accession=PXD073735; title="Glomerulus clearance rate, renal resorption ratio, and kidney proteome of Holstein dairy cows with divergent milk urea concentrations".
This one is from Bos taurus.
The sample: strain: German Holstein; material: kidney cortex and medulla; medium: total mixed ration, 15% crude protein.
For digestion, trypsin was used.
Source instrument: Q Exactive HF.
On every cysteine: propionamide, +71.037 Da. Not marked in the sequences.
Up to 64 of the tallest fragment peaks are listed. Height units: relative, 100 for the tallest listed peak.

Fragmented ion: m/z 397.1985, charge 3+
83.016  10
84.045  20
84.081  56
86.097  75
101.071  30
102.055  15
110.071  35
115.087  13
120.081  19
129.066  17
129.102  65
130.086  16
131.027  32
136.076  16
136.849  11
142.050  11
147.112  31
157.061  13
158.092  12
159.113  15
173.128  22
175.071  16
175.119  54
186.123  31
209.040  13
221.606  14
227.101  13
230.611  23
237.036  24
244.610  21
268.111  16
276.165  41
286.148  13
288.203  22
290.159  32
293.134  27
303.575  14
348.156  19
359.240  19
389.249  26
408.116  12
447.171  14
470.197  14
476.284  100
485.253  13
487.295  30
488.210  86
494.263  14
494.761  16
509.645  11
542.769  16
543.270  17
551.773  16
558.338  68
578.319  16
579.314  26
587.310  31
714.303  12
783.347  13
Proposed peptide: SDREPESLTR, 99%
Chemical formula: C47H80N16O20 | Mass error: +0.2 ppm | Share of listed intensity explained: 47% | Bond coverage: 8 of 9 | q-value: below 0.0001 | Protein: E3 ubiquitin-protein ligase parkin (PRKN, G3MY23) | Location: 88-97
Ion assignments:
y1: 175.119
y2: 276.165
y3: 389.249
y4: 476.284
y8++: 494.263
y9++: 551.773
b4: 488.210
b4++: 244.610
b5++: 293.134
b6: 714.303
y1-NH3: 158.092
y3-H2O++: 186.123
y5-H2O: 587.310
y8-H2O++: 485.253
y9-H2O++: 542.769
y9-NH3++: 543.270
b4-H2O: 470.197
a2: 175.071
int. EP: 227.101
int. RE: 286.148
imm(E-H2O): 84.045
imm(L/I): 86.097
imm(E): 102.055
y8++ 13C: 494.761